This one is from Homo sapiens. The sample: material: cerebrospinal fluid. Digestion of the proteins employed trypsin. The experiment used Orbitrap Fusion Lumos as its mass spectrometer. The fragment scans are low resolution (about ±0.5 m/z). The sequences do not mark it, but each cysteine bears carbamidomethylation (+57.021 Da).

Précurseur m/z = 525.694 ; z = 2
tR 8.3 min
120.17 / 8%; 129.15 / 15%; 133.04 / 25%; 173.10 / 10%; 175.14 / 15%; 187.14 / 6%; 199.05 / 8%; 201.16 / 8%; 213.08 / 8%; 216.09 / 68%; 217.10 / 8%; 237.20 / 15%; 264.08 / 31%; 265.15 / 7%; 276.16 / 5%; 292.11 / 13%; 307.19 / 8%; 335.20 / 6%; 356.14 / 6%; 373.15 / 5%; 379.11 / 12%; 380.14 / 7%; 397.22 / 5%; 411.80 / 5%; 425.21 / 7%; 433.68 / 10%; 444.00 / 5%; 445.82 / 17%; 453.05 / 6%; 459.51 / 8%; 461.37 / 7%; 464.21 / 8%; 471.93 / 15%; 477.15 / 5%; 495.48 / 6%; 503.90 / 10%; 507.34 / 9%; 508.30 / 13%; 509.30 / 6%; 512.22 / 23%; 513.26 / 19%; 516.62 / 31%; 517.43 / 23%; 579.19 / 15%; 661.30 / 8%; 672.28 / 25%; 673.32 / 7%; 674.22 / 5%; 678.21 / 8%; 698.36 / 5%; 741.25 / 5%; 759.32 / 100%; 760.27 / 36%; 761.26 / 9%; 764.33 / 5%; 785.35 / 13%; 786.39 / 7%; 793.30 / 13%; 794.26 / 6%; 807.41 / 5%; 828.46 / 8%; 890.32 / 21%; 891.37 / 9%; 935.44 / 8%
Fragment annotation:
a1: 133.04
y1: 175.14
a2: 264.08
b2: 292.11
b3: 379.11
y3: 425.21
y7²⁺: 445.82
y4: 512.22
prec-H2O²⁺: 516.62
y5: 672.28
y5 13C: 673.32
y6-H2O: 741.25
y6: 759.32
y6 13C: 760.27
y7: 890.32
y7 13C: 891.37
Call: CMSCSSYR
Reliability: firm, 99%
Molecular formula: C39H63N13O15S3
Theoretical neutral mass: 1049.3729 Da
Matched intensity: 44%
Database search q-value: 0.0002
Precursor neutral mass: 1049.373 Da
Order taken from the database: S6-Y7